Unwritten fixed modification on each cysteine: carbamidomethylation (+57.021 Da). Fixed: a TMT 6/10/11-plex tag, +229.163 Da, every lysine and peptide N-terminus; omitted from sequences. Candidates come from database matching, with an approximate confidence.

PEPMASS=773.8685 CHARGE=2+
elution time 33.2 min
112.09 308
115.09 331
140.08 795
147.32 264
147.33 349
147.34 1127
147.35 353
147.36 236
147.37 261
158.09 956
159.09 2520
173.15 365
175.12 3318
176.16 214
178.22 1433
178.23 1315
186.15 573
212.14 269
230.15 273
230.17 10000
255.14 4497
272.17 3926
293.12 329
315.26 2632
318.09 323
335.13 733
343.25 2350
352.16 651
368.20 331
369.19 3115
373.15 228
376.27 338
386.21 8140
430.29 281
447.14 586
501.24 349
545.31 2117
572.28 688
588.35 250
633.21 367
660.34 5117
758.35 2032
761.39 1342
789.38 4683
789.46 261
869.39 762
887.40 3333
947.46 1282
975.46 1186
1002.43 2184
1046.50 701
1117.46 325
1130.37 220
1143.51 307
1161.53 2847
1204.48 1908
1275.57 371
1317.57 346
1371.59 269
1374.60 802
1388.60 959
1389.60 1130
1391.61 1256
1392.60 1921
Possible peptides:
1. ISDDEWADNPR: 99%
Mods: only the fixed ones | Intensity explained: 81% | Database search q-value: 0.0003 | From protein: Fibrous sheath-interacting protein 1 (Fsip1, Q66H16) | Residues: 70-80 | Taxon: Rattus norvegicus | Observed mass: 1545.722 Da
Assignments:
112.09: immonium R-NH3
158.09: y(1)-NH3
159.09: immonium W
175.12: y(1)
230.17: whole tag
255.14: y(2)-NH3
272.17: y(2)
315.26: a(1)
318.09: int(SDD)
343.25: b(1)
368.20: y(3)-H2O
369.19: y(3)-NH3
373.15: int(WAD)
386.21: y(3)
430.29: b(2)
447.14: int(SDDE)
501.24: y(4)
545.31: b(3)
572.28: y(5)
660.34: b(4)
758.35: y(6)
761.39: a(5)
789.38: b(5)
869.39: y(7)-H2O
887.40: y(7)
947.46: a(6)
975.46: b(6)
1002.43: y(8)
1046.50: b(7)
1117.46: y(9)
1143.51: b(8)-H2O
1161.53: b(8)
1204.48: y(10)
1275.57: b(9)

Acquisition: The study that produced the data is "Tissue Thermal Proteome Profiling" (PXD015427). Sample source (organism): Rattus norvegicus. The digestion used trypsin. The measurements used Q Exactive as the mass spectrometer and HCD for fragmentation.